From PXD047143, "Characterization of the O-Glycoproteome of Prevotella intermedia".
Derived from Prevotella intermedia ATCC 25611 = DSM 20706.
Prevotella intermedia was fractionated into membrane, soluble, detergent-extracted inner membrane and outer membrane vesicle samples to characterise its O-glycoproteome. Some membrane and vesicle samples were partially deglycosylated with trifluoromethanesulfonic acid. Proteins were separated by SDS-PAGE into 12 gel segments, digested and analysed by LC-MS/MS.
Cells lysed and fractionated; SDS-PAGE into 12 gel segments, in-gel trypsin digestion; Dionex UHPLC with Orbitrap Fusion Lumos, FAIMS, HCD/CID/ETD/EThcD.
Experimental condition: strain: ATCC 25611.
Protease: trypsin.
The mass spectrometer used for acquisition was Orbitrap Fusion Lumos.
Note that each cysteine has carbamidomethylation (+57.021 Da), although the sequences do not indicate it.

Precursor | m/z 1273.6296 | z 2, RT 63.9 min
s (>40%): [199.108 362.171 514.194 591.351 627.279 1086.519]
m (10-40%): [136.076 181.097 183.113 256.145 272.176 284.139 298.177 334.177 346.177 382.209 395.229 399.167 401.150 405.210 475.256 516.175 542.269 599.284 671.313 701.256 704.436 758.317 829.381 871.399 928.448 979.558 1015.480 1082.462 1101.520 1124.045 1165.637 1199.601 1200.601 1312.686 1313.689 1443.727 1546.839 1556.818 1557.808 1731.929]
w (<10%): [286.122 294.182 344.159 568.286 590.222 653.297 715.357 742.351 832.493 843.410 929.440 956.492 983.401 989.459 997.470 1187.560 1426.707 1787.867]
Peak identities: none
Potential peptides: no reliable match
Neutral mass: 2545.245 Da